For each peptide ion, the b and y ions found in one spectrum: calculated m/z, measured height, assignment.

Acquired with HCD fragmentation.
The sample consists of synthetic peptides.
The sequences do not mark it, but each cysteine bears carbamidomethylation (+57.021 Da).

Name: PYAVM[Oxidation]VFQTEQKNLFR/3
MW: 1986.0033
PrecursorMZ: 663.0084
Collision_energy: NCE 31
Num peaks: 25
175.119 333 y1
261.123 870 b2
322.187 222 y2
332.160 943 b3
403.238 185 y6^2
431.229 166 b4
435.271 148 y3
518.283 74 y8^2
549.314 500 y4
578.264 166 b5
582.312 74 y9^2
655.846 574 y10^2
677.333 278 b6
705.380 407 y11^2
778.898 629 y12^2
805.468 444 y6
824.401 148 b7
828.432 444 y13^2
863.951 999 y14^2
934.510 296 y7
945.483 481 y15^2
1035.558 759 y8
1163.617 462 y9
1310.685 426 y10
1409.754 185 y11

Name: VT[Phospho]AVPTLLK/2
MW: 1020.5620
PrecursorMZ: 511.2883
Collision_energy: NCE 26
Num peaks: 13
147.113 90 y1
260.197 50 y2
281.090 110 b2
286.194 40 y5^2
335.729 20 y6^2
352.127 60 b3
373.281 30 y3
451.195 70 b4
474.329 20 y4
571.381 999 y5
670.450 190 y6
741.487 440 y7
922.501 110 y8

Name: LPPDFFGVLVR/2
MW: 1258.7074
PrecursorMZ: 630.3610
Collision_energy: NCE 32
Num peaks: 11
175.119 40 y1
211.144 130 b2
387.271 20 y3
525.293 140 y9^2
543.361 70 y5
573.819 999 y10^2
690.430 70 y6
837.498 120 y7
952.525 70 y8
1049.578 609 y9
1146.631 10 y10

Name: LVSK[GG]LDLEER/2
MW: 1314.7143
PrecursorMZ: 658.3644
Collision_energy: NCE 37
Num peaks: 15
175.119 220 y1
213.160 180 b2
300.192 20 b3
304.162 300 y2
433.204 120 y3
508.772 50 y7^2
542.330 10 b4
546.288 549 y4
552.288 60 y8^2
601.822 10 y9^2
661.315 619 y5
774.399 999 y6
1016.537 150 y7
1103.569 889 y8
1202.638 70 y9